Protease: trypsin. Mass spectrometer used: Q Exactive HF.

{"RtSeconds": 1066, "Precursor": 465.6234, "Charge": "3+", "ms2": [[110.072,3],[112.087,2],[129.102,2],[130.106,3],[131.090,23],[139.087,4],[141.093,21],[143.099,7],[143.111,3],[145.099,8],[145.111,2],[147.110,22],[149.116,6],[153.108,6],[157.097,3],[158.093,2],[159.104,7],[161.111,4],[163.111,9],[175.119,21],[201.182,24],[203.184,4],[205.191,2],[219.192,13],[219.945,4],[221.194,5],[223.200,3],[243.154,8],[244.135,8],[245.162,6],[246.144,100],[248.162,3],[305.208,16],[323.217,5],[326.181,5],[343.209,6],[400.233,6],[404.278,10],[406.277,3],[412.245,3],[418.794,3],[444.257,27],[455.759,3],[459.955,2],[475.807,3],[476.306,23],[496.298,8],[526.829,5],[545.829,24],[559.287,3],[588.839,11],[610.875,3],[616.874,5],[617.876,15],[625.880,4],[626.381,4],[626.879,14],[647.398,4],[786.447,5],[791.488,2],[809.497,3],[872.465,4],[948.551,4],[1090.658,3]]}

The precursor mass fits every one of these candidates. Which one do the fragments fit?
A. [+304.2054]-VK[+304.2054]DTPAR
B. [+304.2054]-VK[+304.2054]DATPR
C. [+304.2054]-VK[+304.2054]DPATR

A: [+304.2054]-VK[+304.2054]DTPAR. Matched b and y fragment ions: 10 for A, 8 for B and 8 for C.

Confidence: 0.98
Ion assignments:
  175.119 y1 +R
  343.209 y3 +PA
  444.257 y4 +T
  559.287 y5 +D
  496.298 y6(2+) +K[+304.2054]
  404.278 b1 +[+304.2054]-V
  418.794 b2(2+) +K[+304.2054]
  476.306 b3(2+) +D
  526.829 b4(2+) +T
  610.875 b6(2+) +PA
  158.093 y1-NH3
  326.181 y3-NH3
  459.955 p-NH3(3+)
  112.087 Imm-R-NH3